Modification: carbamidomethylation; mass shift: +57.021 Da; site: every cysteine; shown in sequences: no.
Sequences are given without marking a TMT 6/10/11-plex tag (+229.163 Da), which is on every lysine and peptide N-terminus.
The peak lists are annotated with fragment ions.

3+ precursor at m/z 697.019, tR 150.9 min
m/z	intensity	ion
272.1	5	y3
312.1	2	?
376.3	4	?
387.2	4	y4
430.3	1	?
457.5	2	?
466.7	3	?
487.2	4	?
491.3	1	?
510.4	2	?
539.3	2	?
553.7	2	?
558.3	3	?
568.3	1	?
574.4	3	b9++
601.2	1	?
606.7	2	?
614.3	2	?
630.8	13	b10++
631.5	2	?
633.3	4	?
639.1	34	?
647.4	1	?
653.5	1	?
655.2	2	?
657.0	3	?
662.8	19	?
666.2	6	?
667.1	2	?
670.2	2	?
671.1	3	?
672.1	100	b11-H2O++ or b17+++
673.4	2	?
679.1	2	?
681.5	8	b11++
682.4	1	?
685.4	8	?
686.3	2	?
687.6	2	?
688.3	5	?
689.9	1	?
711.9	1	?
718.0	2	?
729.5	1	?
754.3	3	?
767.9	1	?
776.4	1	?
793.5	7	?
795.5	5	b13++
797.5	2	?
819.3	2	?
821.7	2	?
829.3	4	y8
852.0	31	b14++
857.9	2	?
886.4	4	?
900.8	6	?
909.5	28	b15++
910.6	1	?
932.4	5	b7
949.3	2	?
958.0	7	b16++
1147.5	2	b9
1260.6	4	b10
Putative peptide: ACADATLSQITNNIDPVG
Probability correct: 90%
Other candidates: n/a
Modified residues: only the fixed ones
Monoisotopic mass: 2088.0360 Da
Cleavages seen: 8 of 17
Protein: Guanine nucleotide-binding protein G(I)/G(S)/G(T) subunit beta-1 (GNB1, P62873)
Protein's organism: Homo sapiens
Observed mass: 2088.035 Da
Termini: one end was not made by the enzyme

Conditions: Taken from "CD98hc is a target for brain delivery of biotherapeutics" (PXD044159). Species: Homo sapiens. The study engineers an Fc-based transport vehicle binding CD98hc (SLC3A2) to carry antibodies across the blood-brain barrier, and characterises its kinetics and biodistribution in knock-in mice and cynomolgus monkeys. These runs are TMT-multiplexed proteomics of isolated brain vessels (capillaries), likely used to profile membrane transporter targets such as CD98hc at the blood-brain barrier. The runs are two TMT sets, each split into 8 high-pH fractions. Digest: trypsin. Instrument = Orbitrap Fusion; fragmentation = CID. Low-resolution MS/MS; allow 0.5 m/z on fragment masses.